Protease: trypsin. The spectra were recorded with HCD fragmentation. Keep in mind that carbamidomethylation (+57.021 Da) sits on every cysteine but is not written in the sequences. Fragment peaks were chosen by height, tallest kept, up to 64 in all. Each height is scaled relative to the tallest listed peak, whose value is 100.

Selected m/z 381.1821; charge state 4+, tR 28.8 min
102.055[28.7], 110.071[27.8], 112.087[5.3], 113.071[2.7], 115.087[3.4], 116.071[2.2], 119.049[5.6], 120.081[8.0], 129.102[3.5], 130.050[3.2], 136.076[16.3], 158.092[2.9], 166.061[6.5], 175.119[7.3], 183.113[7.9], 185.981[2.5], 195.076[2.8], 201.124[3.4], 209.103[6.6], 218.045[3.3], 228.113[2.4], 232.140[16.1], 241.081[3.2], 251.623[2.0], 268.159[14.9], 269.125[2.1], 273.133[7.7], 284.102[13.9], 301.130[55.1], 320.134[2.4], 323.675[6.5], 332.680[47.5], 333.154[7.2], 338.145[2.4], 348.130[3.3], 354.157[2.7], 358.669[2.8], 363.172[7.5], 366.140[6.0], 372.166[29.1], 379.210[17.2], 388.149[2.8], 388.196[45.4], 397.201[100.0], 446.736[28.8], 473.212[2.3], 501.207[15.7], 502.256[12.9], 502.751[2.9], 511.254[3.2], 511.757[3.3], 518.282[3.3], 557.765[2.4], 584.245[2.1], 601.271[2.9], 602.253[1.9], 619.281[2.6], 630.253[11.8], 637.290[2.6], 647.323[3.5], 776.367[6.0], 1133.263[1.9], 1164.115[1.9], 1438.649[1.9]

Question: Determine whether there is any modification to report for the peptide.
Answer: Nope.

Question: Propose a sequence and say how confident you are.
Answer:
1) YHAEEVEERFGR: 0.99

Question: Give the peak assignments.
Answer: 102.055 is Imm-E | 110.071 is Imm-H | 112.087 is Imm-R-NH3 | 120.081 is Imm-F | 136.076 is Imm-Y | 158.092 is y1-NH3 | 175.119 is y1 | 209.103 is internal HA | 232.140 is y2 | 268.159 is y4++ | 273.133 is a2 | 301.130 is b2 | 320.134 is internal HAE-H2O | 323.675 is y5-H2O++ | 332.680 is y5++ | 338.145 is internal HAE | 354.157 is b3-H2O | 372.166 is b3 | 379.210 is y3 | 388.196 is y6-H2O++ | 397.201 is y6++ | 446.736 is y7++ | 473.212 is a4 | 501.207 is b4 | 502.256 is y8-H2O++ | 511.254 is y8++ | 511.757 is y8++ iso1 | 518.282 is y4-NH3 | 602.253 is a5 | 630.253 is b5 | 647.323 is y5-NH3 | 776.367 is y6-NH3